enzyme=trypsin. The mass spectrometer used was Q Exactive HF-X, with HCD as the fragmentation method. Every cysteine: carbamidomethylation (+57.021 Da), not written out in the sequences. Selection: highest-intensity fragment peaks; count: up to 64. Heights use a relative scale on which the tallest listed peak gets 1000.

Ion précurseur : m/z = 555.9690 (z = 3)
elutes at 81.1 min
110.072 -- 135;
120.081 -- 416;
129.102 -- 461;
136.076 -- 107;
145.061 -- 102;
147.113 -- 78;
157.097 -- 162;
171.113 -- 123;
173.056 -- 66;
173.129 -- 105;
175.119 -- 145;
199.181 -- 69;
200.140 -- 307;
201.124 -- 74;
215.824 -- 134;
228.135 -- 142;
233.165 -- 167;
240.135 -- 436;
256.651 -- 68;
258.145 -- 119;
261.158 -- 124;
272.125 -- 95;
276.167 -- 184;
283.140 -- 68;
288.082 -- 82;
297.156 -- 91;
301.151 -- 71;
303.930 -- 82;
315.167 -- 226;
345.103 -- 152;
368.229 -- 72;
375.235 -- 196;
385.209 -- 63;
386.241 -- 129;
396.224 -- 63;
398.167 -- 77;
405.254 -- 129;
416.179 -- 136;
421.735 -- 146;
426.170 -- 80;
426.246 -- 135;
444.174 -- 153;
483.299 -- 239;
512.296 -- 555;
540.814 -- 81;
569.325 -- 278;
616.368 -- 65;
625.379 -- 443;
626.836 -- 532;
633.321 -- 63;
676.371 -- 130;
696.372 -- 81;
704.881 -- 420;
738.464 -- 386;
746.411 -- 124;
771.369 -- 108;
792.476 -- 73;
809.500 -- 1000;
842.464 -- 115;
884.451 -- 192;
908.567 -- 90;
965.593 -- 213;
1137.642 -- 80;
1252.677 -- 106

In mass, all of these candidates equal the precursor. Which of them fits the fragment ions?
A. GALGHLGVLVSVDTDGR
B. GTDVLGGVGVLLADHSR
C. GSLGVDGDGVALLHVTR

Best fit: C
Number of matched b and y ions: 1 for A, 1 for B and 22 for C.

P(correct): 0.99
Peak identities:
m/z 809.500: y(7)
m/z 512.296: y(4)
m/z 626.836: y(12)(2+)
m/z 129.102: int GV-CO
m/z 625.379: y(5)
m/z 240.135: b(3)-H2O
m/z 704.881: y(14)(2+)
m/z 738.464: y(6)
m/z 569.325: y(11)(2+)
m/z 483.299: y(9)(2+)
m/z 315.167: b(4)
m/z 965.593: y(9)
m/z 375.235: y(3)
m/z 276.167: y(2)
m/z 157.097: int GV
m/z 345.103: int DGDG
m/z 175.119: y(1)
m/z 228.135: int GVA
m/z 110.072: Imm-H
m/z 676.371: y(13)(2+)
m/z 405.254: y(7)(2+)
m/z 171.113: int LG
m/z 258.145: b(3)
m/z 1252.677: y(12)
m/z 173.129: int SL-CO
m/z 145.061: b(2)
m/z 272.125: int GVD
m/z 297.156: b(4)-H2O
m/z 908.567: y(8)
m/z 288.082: int DGD
m/z 540.814: y(10)(2+)
m/z 696.372: y(14)-NH3(2+)
m/z 1137.642: y(11)
m/z 201.124: int SL
m/z 792.476: y(7)-NH3
m/z 256.651: y(4)(2+)
m/z 173.056: int DG
m/z 385.209: int LGVD
m/z 396.224: b(5)-H2O